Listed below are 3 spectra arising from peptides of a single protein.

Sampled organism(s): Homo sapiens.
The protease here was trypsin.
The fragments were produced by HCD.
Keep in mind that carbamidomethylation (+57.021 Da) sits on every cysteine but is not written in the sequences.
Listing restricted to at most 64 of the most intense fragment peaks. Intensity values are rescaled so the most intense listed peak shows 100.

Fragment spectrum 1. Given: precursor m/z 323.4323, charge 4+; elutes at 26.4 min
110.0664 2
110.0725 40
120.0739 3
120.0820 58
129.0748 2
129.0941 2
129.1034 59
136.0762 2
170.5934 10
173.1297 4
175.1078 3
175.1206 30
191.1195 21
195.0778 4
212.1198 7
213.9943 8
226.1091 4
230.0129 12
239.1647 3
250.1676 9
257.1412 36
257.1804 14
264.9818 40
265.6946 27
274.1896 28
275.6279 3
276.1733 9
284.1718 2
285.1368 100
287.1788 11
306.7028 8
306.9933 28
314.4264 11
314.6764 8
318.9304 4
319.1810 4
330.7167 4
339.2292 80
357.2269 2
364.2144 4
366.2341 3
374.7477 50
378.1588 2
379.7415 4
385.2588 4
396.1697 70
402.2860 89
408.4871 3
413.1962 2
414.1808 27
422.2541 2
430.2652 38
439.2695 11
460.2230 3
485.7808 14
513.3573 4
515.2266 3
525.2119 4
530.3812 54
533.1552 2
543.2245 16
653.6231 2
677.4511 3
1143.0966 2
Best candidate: HFEEAFKKVR
P(correct): 99%
Fragment assignments: 175.1206: y1, 274.1896: y2, 402.2860: y3, 530.3812: y4, 265.6946: y4(2+), 677.4511: y5, 339.2292: y5(2+), 374.7477: y6(2+), 250.1676: y6(3+), 439.2695: y7(2+), 285.1368: b2, 414.1808: b3, 543.2245: b4, 385.2588: y3-17, 513.3573: y4-17, 257.1804: y4-17(2+), 330.7167: y5-17(2+), 366.2341: y6-17(2+), 430.2652: y7-18(2+), 396.1697: b3-18, 525.2119: b4-18, 257.1412: a2, 515.2266: a4, 318.9304: prec-18(4+), 276.1733: int FK, 110.0725: imm H, 120.0820: imm F, 319.1810: prec-18(4+) M+1

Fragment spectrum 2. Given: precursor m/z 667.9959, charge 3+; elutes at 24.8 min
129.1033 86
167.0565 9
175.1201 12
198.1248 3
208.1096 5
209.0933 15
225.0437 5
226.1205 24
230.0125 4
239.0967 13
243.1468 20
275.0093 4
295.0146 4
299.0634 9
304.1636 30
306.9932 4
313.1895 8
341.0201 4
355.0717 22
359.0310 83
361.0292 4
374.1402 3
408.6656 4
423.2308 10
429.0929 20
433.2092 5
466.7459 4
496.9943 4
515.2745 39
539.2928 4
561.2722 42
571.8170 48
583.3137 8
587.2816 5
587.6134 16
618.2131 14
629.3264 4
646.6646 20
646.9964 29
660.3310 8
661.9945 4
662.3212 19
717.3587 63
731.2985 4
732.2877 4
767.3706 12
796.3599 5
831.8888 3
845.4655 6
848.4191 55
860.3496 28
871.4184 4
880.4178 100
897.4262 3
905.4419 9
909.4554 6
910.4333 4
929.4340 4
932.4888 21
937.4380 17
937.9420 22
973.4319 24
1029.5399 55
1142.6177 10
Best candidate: KNPEM(ox)EDLPSKGVQEER
P(correct): 99%
Fragment assignments: 175.1201: y1, 304.1636: y2, 433.2092: y3, 561.2722: y4, 660.3310: y5, 717.3587: y6, 423.2308: y7(2+), 932.4888: y8, 466.7459: y8(2+), 1029.5399: y9, 515.2745: y9(2+), 1142.6177: y10, 571.8170: y10(2+), 629.3264: y11(2+), 767.3706: y13(2+), 831.8888: y14(2+), 880.4178: y15(2+), 587.2816: y15(3+), 937.4380: y16(2+), 243.1468: b2, 860.3496: b7, 973.4319: b8, 848.4191: y15-64(2+), 871.4184: y15-18(2+), 905.4419: y16-64(2+), 226.1205: b2-17, 646.6646: prec-64(3+), 661.9945: prec-18(3+), 662.3212: prec-17(3+), 313.1895: int PSK, 374.1402: int PEM(ox), 618.2131: int PEM(ox)ED, 731.2985: int PEM(ox)EDL, 646.9964: prec-64(3+) M+1, 937.9420: y16(2+) M+1

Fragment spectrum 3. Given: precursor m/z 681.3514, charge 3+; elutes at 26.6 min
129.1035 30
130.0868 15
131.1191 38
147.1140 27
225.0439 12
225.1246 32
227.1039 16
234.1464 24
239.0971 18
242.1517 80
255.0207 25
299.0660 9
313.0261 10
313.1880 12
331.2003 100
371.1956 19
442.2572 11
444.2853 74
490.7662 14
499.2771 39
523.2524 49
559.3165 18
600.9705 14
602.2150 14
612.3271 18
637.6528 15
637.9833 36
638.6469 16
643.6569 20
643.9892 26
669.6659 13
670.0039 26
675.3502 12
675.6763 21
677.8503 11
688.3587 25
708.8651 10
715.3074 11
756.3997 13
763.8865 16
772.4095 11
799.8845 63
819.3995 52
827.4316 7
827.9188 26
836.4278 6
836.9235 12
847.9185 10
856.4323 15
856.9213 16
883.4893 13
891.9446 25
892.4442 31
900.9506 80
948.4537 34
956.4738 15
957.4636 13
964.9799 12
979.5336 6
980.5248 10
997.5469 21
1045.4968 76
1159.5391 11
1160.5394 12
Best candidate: LQEQQKKNPEMEDLPSK
P(correct): 99%
Fragment assignments: 147.1140: y1, 234.1464: y2, 331.2003: y3, 444.2853: y4, 559.3165: y5, 688.3587: y6, 819.3995: y7, 1045.4968: y9, 523.2524: y9(2+), 1159.5391: y10, 836.4278: y14(2+), 900.9506: y15(2+), 600.9705: y15(3+), 964.9799: y16(2+), 643.6569: y16(3+), 242.1517: b2, 371.1956: b3, 442.2572: b7(2+), 997.5469: b8, 499.2771: b8(2+), 612.3271: b10(2+), 677.8503: b11(2+), 799.8845: b13(2+), 856.4323: b14(2+), 129.1035: y1-18, 130.0868: y1-17, 313.1880: y3-18, 763.8865: y13-17(2+), 827.4316: y14-18(2+), 827.9188: y14-17(2+), 891.9446: y15-18(2+), 892.4442: y15-17(2+), 956.4738: y16-17(2+), 225.1246: b2-17, 979.5336: b8-18, 980.5248: b8-17, 490.7662: b8-17(2+), 847.9185: b14-17(2+), 675.3502: prec-18(3+), 675.6763: prec-17(3+), 227.1039: int PE, 602.2150: int PEMED, 715.3074: int PEMEDL, 643.9892: y16(3+) M+1, 836.9235: y14(2+) M+1, 1160.5394: y10 M+1

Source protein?
Nuclear valosin-containing protein-like (NVL, O15381).

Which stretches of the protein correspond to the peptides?
LQEQQKKNPEMEDLPSK (493-509), KNPEMEDLPSKGVQEER (499-515), HFEEAFKKVR (827-836).

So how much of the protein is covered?
33 of 856 residues, which is 4%.